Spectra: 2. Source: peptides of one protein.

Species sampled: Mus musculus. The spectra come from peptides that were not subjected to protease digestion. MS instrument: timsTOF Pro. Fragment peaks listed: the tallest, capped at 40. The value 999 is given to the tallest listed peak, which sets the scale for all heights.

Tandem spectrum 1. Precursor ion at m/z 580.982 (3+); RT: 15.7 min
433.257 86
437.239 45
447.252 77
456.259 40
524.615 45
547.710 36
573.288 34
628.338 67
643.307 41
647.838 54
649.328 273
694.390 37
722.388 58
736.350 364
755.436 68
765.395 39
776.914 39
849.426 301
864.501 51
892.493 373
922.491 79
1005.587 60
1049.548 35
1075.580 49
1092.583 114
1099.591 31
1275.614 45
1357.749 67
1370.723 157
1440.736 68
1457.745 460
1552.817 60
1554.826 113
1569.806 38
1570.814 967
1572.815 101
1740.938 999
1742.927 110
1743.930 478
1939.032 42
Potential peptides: {"GLLSDRLHISPDRVY": 0.99}
Ion assignments: 628.34: y10++, 649.33: y5, 722.39: b13-NH3++, 736.35: y6, 755.44: b7, 776.91: y13-H2O++, 849.43: y7, 864.50: a8, 892.49: b8, 1005.59: b9, 1075.58: b10-NH3, 1099.59: y9, 1370.72: y11, 1440.74: y12-NH3, 1457.75: y12, 1552.82: y13-H2O, 1570.81: y13, 1740.94: prec

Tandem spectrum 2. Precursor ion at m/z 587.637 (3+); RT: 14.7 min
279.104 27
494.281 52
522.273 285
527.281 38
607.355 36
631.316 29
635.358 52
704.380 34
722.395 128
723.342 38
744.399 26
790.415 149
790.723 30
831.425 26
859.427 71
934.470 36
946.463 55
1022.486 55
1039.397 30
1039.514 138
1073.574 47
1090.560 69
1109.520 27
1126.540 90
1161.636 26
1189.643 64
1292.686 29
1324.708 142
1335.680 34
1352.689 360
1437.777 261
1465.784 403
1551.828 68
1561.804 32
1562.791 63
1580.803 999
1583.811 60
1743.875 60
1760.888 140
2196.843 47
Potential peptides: {"DRLHISPDRVYINY": 0.99}
Ion assignments: 494.28: a4, 522.27: b4, 631.32: int(PDRVY), 635.36: b5, 704.38: b6-H2O, 722.40: b6, 744.40: int(PDRVYI), 790.42: b13++, 934.47: b8, 1022.49: y8-NH3, 1039.51: y8, 1090.56: b9, 1109.52: y9-NH3, 1126.54: y9, 1161.64: a10, 1189.64: b10, 1324.71: a11, 1335.68: b11-NH3, 1352.69: b11, 1437.78: a12, 1465.78: b12, 1561.80: b13-H2O, 1562.79: b13-NH3, 1760.89: prec

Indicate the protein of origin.
Macrophage migration inhibitory factor (Mif, P34884).

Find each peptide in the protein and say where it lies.
GLLSDRLHISPDRVY (82-96), DRLHISPDRVYINY (86-99).

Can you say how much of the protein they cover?
16%, that is 18 of 115 residues.